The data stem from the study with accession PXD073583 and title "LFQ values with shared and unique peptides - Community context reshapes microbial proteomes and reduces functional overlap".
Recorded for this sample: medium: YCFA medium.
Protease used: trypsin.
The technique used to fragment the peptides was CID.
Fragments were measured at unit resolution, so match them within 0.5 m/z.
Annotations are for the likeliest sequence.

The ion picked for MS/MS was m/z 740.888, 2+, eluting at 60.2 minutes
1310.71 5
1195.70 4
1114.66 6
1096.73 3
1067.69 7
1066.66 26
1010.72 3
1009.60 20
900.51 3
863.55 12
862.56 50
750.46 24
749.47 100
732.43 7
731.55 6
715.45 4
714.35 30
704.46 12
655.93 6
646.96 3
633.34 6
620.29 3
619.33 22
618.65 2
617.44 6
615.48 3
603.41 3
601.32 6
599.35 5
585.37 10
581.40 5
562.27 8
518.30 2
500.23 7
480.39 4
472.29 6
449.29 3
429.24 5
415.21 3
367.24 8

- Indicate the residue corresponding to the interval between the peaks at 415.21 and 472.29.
  The match is glycine (G): gap 57.08, residue mass 57.02.

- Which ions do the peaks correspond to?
  749.47 y7 | 862.56 y8 | 714.35 b7-H2O | 1066.66 y10 | 750.46 y7+i | 619.33 b6 | 1009.60 y9 | 704.46 a7 | 863.55 y8+i | 367.24 y3 | 1067.69 y10+i | 601.32 b6-H2O | 731.55 y7-H2O | 472.29 b5 | 655.93 y12^2 | 1114.66 b11 | 1310.71 y12 | 581.40 y5 | 715.45 b7-H2O+i | 480.39 y4 | 1195.70 y11 | 415.21 b4 | 620.29 b6+i | 1096.73 b11-H2O | 900.51 b9 | 1010.72 y9+i

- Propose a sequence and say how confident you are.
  {"AVDEGFIPATIGYK": "99%"}